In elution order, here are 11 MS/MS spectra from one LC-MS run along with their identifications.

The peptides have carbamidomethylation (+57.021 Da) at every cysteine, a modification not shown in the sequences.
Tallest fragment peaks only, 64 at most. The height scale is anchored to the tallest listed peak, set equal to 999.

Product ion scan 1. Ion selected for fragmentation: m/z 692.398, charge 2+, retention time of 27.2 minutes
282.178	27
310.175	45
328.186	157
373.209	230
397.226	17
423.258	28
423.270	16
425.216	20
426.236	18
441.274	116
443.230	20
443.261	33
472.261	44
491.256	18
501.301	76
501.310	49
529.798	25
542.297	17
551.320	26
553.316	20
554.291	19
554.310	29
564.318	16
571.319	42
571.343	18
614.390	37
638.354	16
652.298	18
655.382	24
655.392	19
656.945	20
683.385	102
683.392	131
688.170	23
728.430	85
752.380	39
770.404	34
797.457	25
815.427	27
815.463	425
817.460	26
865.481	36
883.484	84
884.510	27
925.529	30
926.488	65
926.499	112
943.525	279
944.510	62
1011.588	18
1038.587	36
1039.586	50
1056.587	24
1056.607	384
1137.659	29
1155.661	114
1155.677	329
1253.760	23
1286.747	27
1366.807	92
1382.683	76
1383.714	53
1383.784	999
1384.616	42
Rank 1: EVVIQSNLKPEK (confidence 0.99)
Calculated monoisotopic mass: 1382.7769 Da
Ions assigned: b3-H2O (310.175) | b3 (328.186) | y3 (373.209) | b4-H2O (423.258) | b4 (441.274) | SNLK internal (443.261) | y8^2 (472.261) | y4 (501.301) | b5-H2O (551.320) | y5 (614.390) | b6-H2O (638.354) | precursor-H2O^2 (683.392) | y6 (728.430) | b7 (770.404) | y7-H2O (797.457) | y7 (815.463) | b8-H2O (865.481) | b8 (883.484) | y8-NH3 (926.499) | y8 (943.525) | b9 (1011.588) | y9-H2O (1038.587) | y9-NH3 (1039.586) | y9 (1056.607) | y10-H2O (1137.659) | y10 (1155.677) | precursor (1383.784)

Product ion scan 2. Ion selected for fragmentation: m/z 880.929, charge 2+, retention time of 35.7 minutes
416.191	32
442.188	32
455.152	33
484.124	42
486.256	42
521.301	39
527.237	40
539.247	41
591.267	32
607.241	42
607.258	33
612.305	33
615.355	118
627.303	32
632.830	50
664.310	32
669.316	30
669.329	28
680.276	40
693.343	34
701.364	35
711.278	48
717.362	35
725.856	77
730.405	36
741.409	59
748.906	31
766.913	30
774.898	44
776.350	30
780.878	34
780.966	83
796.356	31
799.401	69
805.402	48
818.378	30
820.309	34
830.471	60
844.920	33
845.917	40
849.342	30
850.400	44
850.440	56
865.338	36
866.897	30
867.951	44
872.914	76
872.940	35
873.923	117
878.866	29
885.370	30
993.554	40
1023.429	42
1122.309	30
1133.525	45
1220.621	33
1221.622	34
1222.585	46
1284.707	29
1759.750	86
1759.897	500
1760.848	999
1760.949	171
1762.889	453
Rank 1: YFIDACYVNPTNRK (confidence 0.90)
Calculated monoisotopic mass: 1759.8352 Da
Ions assigned: b4 (539.247) | y5 (615.355) | y11^2 (669.316) | y12^2 (725.856) | y13^2 (799.401) | y10 (1222.585)

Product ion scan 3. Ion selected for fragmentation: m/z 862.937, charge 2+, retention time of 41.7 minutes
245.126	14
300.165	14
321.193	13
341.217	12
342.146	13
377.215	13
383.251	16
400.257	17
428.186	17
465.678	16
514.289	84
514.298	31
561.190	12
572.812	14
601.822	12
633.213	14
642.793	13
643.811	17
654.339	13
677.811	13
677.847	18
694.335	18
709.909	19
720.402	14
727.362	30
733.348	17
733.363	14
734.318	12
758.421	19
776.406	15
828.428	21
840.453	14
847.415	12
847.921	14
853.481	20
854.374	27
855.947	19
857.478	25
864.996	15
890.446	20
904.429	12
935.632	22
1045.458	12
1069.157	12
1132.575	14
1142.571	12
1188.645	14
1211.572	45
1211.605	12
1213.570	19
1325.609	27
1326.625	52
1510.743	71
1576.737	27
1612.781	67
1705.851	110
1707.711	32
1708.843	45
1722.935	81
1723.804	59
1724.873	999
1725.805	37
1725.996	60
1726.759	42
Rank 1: LTGKNPFICGVDEFK (confidence 0.90)
Calculated monoisotopic mass: 1723.8603 Da
Ions assigned: b4 (400.257) | b5 (514.298) | y6 (694.335) | y12^2 (727.362) | b7 (758.421) | b8-H2O (853.481) | y7 (854.374) | y10 (1211.572) | y11 (1325.609) | y13 (1510.743) | precursor (1724.873)

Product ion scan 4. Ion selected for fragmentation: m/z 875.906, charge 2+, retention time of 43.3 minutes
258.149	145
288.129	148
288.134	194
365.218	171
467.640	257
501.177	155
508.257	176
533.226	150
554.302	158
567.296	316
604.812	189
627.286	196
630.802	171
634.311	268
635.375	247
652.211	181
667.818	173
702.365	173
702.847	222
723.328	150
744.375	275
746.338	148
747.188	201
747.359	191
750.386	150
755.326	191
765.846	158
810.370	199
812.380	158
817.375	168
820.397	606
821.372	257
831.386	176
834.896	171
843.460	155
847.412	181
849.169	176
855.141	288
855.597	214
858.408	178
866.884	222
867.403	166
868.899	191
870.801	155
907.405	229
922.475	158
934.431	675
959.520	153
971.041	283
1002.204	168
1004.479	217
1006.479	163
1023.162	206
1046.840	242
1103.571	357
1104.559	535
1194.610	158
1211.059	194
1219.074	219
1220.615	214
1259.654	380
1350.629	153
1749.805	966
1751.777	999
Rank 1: TWMNNGINWTATDAR (confidence 0.90)
Calculated monoisotopic mass: 1749.7893 Da
Ions assigned: b2 (288.134) | b4 (533.226) | y6 (634.311) | y13-H2O^2 (723.328) | b7 (817.375) | y7 (820.397) | precursor-H2O^2 (866.884) | precursor-NH3^2 (867.403) | y8 (934.431) | y10 (1104.559)

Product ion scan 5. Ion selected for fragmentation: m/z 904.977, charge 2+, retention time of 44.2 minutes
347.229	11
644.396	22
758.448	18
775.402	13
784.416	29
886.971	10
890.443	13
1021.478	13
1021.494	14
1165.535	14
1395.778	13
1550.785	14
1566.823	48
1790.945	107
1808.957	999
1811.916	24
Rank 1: EIGNAGSFFKNPSISLK (confidence 0.90)
Calculated monoisotopic mass: 1807.9468 Da
Ions assigned: y3 (347.229) | y6 (644.396) | y7 (758.448) | y15-NH3^2 (775.402) | y13 (1395.778) | y15 (1566.823) | precursor (1808.957)

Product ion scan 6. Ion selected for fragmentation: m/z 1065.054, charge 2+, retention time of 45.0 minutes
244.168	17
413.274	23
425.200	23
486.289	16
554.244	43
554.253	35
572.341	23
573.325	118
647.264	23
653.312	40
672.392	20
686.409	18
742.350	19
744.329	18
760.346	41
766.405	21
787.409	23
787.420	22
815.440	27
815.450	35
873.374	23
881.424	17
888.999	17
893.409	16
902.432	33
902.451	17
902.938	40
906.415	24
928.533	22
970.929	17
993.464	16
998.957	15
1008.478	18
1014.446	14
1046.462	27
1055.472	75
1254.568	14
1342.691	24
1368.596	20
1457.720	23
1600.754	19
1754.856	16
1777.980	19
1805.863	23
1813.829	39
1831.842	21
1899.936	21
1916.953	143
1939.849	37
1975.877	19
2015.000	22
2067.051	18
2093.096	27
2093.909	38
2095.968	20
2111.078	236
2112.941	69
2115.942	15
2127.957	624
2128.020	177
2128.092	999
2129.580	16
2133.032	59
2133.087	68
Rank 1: IVLSGTTDGNNEIEISELPK (confidence 0.90)
Calculated monoisotopic mass: 2128.0899 Da
Ions assigned: y2 (244.168) | b4 (413.274) | y4 (486.289) | y5 (573.325) | b7 (672.392) | y6 (686.409) | b8 (787.420) | y7 (815.450) | y17^2 (902.432) | y17^2+i (902.938) | y8 (928.533) | y12 (1342.691) | y13 (1457.720) | b17-H2O (1754.856) | y18-NH3 (1899.936) | y18 (1916.953)
Probable second peptide in the scan: TSQNSELNNMQDLVEDYK (2+), giving y3 (425.200) | y4 (554.244) | b6 (647.264) | y5 (653.312) | b7 (760.346) | y7 (881.424) | y10 (1254.568)

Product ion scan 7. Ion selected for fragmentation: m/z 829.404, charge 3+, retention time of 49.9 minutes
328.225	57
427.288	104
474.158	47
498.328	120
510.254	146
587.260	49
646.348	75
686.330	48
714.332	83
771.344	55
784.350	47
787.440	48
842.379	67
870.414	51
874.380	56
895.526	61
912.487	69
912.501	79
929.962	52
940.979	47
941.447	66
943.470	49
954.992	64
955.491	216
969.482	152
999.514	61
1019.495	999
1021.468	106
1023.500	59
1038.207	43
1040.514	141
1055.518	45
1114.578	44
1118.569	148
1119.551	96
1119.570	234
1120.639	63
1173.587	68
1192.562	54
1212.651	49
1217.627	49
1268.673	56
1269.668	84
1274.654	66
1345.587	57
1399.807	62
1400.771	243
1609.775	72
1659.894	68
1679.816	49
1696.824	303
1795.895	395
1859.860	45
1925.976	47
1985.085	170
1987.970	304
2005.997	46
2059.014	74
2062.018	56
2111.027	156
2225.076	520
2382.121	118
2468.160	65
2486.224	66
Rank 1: NFNDSIVSTSDEDFKTLAHAFK (confidence 0.90)
Calculated monoisotopic mass: 2485.1761 Da
Ions assigned: b4-NH3 (474.158) | y7 (787.440) | y17^2 (954.992) | y14 (1609.775) | y15-NH3 (1679.816) | y15 (1696.824) | y16 (1795.895) | y19 (2111.027) | y20 (2225.076)
Probable second peptide in the scan: TLIVAPQTAGCVGVVPM(+15.99)QCLQVK (3+), giving b3 (328.225) | b5 (498.328) | b9 (895.526) | y9 (1118.569) | b13 (1268.673) | y11 (1274.654) | y18 (1987.970) | y19 (2059.014)

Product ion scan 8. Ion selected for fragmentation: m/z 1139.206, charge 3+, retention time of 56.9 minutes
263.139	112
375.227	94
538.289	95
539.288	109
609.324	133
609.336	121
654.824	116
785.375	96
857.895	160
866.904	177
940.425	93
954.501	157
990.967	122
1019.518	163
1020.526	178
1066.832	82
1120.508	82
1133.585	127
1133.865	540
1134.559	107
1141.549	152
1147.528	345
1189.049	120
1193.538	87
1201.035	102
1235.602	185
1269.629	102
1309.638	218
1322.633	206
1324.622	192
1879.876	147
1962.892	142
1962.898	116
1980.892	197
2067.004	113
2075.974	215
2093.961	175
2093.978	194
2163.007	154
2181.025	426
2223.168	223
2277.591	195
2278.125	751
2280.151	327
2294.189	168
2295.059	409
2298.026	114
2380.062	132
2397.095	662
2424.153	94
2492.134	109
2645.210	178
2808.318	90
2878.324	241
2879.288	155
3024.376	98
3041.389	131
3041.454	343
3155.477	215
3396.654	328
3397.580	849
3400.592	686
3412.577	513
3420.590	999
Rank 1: VGNEYHILFDDDNSLFTLSDTPQNAAYIDK (confidence 0.90)
Calculated monoisotopic mass: 3414.5892 Da
Ions assigned: y3 (375.227) | y4 (538.289) | y5 (609.324) | b15-H2O^2 (857.895) | b15^2 (866.904) | b16^2 (940.425) | b17^2 (990.967) | y9 (1019.518) | y9+i (1020.526) | y11 (1235.602) | y12 (1322.633) | b16 (1879.876) | b17-H2O (1962.892) | b17 (1980.892) | b18-H2O (2075.974) | b18 (2093.978) | b19-H2O (2163.007) | b19 (2181.025) | b21-NH3 (2380.062) | b21 (2397.095) | b26 (2878.324) | b27-NH3 (3024.376) | b27 (3041.389)

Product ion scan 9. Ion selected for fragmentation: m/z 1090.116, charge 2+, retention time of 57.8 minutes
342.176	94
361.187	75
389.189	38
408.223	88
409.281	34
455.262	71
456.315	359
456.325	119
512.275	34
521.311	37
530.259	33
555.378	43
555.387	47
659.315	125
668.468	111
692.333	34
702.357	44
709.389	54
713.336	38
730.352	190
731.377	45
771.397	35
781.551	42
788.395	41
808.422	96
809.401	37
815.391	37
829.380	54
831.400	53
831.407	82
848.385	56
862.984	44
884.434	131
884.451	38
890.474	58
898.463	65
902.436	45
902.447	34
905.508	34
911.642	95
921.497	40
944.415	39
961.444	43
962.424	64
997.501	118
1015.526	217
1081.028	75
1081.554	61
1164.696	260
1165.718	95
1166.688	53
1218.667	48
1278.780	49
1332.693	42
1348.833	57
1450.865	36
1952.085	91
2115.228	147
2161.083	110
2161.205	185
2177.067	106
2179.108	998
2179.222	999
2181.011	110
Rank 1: NINIGM(+15.99)ATALPDGNLIVPVIK (confidence 0.99)
Calculated monoisotopic mass: 2178.2082 Da
Ions assigned: b3 (342.176) | IVPV internal (409.281) | b4 (455.262) | y4 (456.315) | b5 (512.275) | y5 (555.387) | b6 (659.315) | y6 (668.468) | a7 (702.357) | b7 (730.352) | y7 (781.551) | b8 (831.400) | y17^2 (862.984) | b9-H2O (884.434) | b9 (902.436) | b10-H2O (997.501) | b10 (1015.526) | y11 (1164.696) | y19 (1952.085) | precursor (2179.222)

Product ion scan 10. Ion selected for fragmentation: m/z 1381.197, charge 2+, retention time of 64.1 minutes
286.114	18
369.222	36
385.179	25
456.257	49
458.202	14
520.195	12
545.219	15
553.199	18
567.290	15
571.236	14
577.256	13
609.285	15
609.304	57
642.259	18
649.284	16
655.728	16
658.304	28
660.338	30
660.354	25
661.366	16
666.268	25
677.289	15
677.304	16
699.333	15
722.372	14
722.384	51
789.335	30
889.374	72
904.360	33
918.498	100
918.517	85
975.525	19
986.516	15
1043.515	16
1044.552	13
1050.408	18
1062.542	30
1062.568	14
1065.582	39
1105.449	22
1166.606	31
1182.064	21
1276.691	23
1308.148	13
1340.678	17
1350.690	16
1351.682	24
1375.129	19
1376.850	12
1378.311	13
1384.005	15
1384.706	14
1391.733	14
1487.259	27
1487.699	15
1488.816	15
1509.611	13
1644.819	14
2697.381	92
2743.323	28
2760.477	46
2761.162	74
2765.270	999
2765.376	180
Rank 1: IGM(+15.99)GTNSPDPSAILDLTSTTLGFSPPR (confidence 0.90)
Calculated monoisotopic mass: 2760.3640 Da
Ions assigned: y3 (369.222) | y4 (456.257) | b5-H2O (458.202) | y6 (660.354) | b7 (677.289) | b9 (889.374) | y9 (975.525) | y10-H2O (1044.552) | y10 (1062.568) | y12 (1276.691) | y13 (1391.733)

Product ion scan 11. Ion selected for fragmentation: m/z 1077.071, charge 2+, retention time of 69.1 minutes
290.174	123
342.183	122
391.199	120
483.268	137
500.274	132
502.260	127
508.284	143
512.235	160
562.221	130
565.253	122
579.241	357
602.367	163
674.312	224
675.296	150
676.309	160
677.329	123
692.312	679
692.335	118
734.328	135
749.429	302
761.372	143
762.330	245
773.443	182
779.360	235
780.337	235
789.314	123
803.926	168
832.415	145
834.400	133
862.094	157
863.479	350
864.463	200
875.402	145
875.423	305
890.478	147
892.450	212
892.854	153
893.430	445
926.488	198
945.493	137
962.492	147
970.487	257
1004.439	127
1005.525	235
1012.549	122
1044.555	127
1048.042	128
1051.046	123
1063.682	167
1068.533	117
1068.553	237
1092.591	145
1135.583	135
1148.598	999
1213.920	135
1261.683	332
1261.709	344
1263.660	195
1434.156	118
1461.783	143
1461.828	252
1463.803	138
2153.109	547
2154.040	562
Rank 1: TQYDAISILGDINFSNLLR (confidence 0.90)
Calculated monoisotopic mass: 2152.1164 Da
Ions assigned: b5-NH3 (562.221) | b5 (579.241) | y5 (602.367) | b6-H2O (674.312) | b6-NH3 (675.296) | b6 (692.335) | y6 (749.429) | b7-NH3 (762.330) | b7 (779.360) | y7 (863.479) | b8-NH3 (875.423) | b8 (892.450) | b9 (1005.525) | b10-H2O (1044.555) | precursor-NH3^2 (1068.553) | y10 (1148.598) | y11 (1261.683) | y13 (1461.828)

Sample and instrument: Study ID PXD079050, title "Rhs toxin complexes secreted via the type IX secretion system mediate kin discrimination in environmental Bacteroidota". The sample is from Chryseobacterium nematophagum. Conditions of this sample: material: culture supernatant (secreted proteins); genotype: wild type; time: overnight culture; extract: TCA precipitation. The enzyme used for digestion was trypsin. The instrument used was timsTOF HT.